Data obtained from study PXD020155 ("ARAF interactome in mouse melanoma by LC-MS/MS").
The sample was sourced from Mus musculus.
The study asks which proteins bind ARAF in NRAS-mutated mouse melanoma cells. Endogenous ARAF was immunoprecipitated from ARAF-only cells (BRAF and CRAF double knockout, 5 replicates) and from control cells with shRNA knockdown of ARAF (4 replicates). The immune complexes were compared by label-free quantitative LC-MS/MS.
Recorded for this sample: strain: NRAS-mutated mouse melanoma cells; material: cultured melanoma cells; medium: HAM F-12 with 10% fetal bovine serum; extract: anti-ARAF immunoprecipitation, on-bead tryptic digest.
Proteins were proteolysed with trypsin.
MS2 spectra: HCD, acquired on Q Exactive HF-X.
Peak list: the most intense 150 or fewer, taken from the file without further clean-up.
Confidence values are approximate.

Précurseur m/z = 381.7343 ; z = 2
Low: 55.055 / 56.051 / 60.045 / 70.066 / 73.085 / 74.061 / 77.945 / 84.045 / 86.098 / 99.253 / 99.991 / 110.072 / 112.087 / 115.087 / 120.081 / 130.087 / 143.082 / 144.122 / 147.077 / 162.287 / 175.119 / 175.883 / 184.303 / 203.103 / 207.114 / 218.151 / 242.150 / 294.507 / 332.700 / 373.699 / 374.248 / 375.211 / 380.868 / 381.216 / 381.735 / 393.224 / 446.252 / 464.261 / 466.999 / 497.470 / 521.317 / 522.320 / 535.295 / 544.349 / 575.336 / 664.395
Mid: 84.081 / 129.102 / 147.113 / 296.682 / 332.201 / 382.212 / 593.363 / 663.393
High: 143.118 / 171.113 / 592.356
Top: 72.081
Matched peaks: 147.113 [y1]; 218.151 [y2]; 374.248 [y3]; 521.317 [y4]; 592.356 [y5]; 296.682 [y5²⁺]; 663.393 [y6]; 332.201 [y6²⁺]; 171.113 [b2]; 242.150 [b3]; 129.102 [y1-H2O]; 130.087 [y1-NH3]; 575.336 [y5-NH3]; 143.118 [a2]; 381.735 [p²⁺]; 115.087 [int AA-CO]; 143.082 [int AA]; 375.211 [int AFR]; 446.252 [int AAFR]; 72.081 [imm. V]; 84.081 [imm. K-NH3]; 112.087 [imm. R-NH3]; 120.081 [imm. F]; 73.085 [imm. V isotope]; 144.122 [a2 isotope]; 332.700 [y6²⁺ isotope]; 522.320 [y4 isotope]; 593.363 [y5 isotope]; 664.395 [y6 isotope]
Best candidate: VAAFRAK
Posterior probability: 99%
PTMs: none | Monoisotopic mass: 761.4548 Da | Error: -1.0 ppm | Share of listed intensity explained: 81% | Bonds covered: 6 of 6 | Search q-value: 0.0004 | Neutral mass: 761.454 Da